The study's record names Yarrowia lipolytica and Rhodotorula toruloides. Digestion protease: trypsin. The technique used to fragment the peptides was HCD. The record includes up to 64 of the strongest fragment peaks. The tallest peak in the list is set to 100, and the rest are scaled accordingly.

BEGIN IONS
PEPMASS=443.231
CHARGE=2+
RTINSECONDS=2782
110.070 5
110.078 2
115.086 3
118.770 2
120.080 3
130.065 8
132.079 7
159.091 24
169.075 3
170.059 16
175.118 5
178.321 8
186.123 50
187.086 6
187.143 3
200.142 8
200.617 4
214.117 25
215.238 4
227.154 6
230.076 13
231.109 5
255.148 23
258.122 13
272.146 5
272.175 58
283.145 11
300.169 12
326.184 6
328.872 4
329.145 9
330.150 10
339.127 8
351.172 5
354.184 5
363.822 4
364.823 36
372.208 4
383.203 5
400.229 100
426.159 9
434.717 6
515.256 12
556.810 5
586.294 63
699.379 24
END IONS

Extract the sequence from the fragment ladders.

Precursor m/z = 443.231, charge = 2+, neutral mass = 884.447 Da.

The y ladder begins at 19.018 (water plus a proton) and is read from the C-terminus:
y1 175.118: +156.100 = R
y? 400.229: +225.111 = a gap (could be P + Q, in either order)
y? 515.256: +115.027 = D
y? 586.294: +71.038 = A
y? 699.379: +113.085 = L/I
From the last y ion to the intact peptide (MH+): 186.08 = W

Combined: WLAD(225.111 Da)R. These steps give only the mass of each gap. L stands for leucine or isoleucine, which have the same mass.

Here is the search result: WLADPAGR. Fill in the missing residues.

225.111 = PAG (calculated 225.111)
Calculated mass 884.450 Da; observed 884.447 Da.

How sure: confident
Peak annotations: y4 400.229, y6 586.294, a2 272.175, y7 699.379, W immonium 159.091, y5 515.256, b2 300.169, prec-NH3++ 434.717, y4-NH3 383.203, y1 175.118, y4++ 200.617